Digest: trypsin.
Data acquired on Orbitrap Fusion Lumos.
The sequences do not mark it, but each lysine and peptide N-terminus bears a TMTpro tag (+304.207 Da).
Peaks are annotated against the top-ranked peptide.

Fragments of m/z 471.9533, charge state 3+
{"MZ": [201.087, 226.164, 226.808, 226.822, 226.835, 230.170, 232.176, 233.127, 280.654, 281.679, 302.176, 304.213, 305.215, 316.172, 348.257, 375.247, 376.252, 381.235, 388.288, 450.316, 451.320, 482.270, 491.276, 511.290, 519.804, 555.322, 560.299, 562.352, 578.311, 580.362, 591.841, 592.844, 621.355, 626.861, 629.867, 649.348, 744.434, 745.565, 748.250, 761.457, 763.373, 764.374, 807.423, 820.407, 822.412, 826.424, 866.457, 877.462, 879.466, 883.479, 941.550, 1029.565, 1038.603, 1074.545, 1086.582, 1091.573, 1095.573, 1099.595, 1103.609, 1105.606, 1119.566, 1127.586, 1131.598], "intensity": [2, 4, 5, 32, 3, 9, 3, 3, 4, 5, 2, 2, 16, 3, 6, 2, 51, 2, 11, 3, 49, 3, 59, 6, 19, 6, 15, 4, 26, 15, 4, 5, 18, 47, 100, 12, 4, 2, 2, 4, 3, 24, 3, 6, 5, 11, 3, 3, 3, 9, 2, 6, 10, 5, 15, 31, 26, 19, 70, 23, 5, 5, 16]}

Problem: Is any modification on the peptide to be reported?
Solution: No.

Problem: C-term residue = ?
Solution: Lysine, i.e. K.

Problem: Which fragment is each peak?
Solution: {"y1 +K": 451.320, "y1++": 226.164, "y2++ +R": 304.213, "y5 +YNG": 941.550, "y6 +P": 1038.603, "y6++": 519.804, "b1 +A": 376.252, "b6++": 482.270, "y4-NH3": 761.457, "y4-NH3++": 381.235, "y6-NH3++": 511.290, "a1": 348.257, "tag ion": 305.215}

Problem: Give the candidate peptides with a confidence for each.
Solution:
- APYNGRK 0.85

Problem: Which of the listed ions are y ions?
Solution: y1, y2, y5 and y6.

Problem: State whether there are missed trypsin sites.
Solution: 1 missed, following R6.